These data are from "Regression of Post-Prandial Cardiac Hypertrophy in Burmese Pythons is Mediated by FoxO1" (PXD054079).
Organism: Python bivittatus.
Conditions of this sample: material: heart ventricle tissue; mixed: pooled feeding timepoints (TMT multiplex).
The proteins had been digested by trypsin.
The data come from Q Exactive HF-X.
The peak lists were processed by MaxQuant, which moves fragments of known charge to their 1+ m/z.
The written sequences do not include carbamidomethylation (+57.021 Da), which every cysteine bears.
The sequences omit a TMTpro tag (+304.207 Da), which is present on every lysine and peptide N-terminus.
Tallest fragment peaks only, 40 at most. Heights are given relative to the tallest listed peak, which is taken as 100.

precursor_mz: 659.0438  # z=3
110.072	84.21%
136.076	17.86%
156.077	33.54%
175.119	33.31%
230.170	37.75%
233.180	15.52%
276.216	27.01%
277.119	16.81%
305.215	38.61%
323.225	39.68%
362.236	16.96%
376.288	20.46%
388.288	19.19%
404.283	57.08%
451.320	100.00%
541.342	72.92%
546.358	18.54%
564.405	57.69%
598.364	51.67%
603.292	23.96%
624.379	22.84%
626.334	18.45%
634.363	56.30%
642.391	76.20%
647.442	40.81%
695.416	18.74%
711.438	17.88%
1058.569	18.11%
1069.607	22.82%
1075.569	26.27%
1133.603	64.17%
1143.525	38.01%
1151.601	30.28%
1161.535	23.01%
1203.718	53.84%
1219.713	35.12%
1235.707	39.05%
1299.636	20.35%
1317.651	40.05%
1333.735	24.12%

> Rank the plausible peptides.
VHTPPEEGLM[Oxidation]LK
How sure: almost certain

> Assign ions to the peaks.
110.072 is H immonium; 305.215 is tag ion; 376.288 is a1; 404.283 is b1; 451.320 is y1; 541.342 is b2; 564.405 is y2; 624.379 is b3-H2O; 642.391 is b3; 647.442 is y3-CH4SO; 711.438 is y3; 1151.601 is b8; 1333.735 is y9

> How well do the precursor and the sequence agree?
The error is -0.5 ppm relative to the theoretical m/z of 659.0441.

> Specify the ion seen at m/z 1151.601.
The ion b8 accounts for m/z 1151.601: the first 8 residues (VHTPPEEG), charge 1+.